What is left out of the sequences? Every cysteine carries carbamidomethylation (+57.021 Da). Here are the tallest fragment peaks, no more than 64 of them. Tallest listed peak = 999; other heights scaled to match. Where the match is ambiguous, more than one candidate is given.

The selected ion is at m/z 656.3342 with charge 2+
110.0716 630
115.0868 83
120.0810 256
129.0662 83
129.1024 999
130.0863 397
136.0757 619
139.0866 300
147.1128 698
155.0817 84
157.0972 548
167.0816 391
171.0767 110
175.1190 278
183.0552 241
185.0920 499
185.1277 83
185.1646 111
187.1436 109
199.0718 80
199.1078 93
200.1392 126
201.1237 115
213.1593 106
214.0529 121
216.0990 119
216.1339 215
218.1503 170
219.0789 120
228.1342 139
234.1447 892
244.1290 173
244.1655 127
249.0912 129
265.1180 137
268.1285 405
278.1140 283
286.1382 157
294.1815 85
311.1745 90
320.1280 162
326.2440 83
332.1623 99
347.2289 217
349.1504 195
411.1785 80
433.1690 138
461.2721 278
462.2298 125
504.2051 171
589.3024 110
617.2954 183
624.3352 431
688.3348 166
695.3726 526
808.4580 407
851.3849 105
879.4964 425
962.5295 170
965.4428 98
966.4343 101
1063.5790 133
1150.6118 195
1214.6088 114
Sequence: PSTM[Oxidation]ALAYNISK
Posterior probability: 99%
Molecular formula: C57H94N14O19S
Calculated monoisotopic mass: 1310.6540 Da
Error: -0.1 ppm
Matched intensity: 71%
Bonds covered: 11 of 11
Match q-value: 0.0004
Observed mass: 1310.654 Da
Stretches of unproven order: none
Peaks accounted for:
y1-H2O 129.1024
y2 234.1447
y1 147.1128
imm(Y) 136.0757
a2 157.0972
y6 695.3726
b2 185.0920
y5 624.3352
y8 879.4964
y7 808.4580
b3-H2O 268.1285
y1-NH3 130.0863
b2-H2O 167.0816
int(YN) 278.1140
y4 461.2721
y3 347.2289
y2-H2O 216.1339
int(AYN) 349.1504
y11-CH4SO 1150.6118
b6 617.2954
y9-CH4SO 962.5295
b7 688.3348
int(TM[Oxidation]A) 320.1280
b3 286.1382
int(NI) 228.1342
y10-CH4SO 1063.5790
int(TM[Oxidation]) 249.0912
int(NI-CO) 200.1392
int(M[Oxidation]A) 219.0789
int(IS) 201.1237
y11 1214.6088
a6 589.3024
int(M[Oxidation]AL) 332.1623
b9 965.4428
int(AL) 185.1277

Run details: Species in the dataset: Spodoptera frugiperda and Trichoplusia ni. Sample details: strain: Sf21; material: cells; extract: tryptic peptides, high pH reversed-phase prefractionated; method: MaxQuant Andromeda peak list, HCD FTMS. Digestion was done with trypsin. Note that fragments of known charge are reported as if singly charged.